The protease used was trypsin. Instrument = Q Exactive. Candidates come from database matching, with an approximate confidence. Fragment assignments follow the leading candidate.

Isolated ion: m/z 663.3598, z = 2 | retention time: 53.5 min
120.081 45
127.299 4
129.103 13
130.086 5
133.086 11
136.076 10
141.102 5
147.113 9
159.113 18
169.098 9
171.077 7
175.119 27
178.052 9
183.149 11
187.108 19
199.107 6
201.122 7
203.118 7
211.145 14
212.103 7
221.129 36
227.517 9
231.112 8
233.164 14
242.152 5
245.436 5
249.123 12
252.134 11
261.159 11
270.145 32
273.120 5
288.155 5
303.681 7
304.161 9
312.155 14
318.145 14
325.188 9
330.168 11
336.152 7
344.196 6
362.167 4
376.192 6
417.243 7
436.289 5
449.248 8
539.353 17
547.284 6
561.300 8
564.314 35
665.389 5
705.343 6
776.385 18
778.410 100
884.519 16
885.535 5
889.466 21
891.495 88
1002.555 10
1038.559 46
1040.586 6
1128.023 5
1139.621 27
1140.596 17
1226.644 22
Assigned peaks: 120.081 is immonium F; 159.113 is a2; 169.098 is b2-18; 175.119 is y1; 187.108 is b2; 221.129 is internal-TF-28; 231.112 is internal-TF-18; 233.164 is internal-FL-28; 249.123 is internal-TF; 261.159 is internal-FL; 270.145 is b3-18; 288.155 is b3; 304.161 is y2; 417.243 is y3; 547.284 is y4-17; 561.300 is y9-18(2+); 564.314 is y4; 778.410 is y6; 891.495 is y7; 1038.559 is y8; 1139.621 is y9; 1226.644 is y10
Peptide call: VSTFLDVFIQ(+0.98)R
Est. probability: 0.99
PTMs: deamidation on Q10
Chemical formula: C62H96N14O18
Calculated monoisotopic mass: 1324.7027 Da
Precursor error: +1.8 ppm
Intensity explained: 61%
Bonds covered: 9 of 10
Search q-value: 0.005
Stretches of unproven order: D6-V7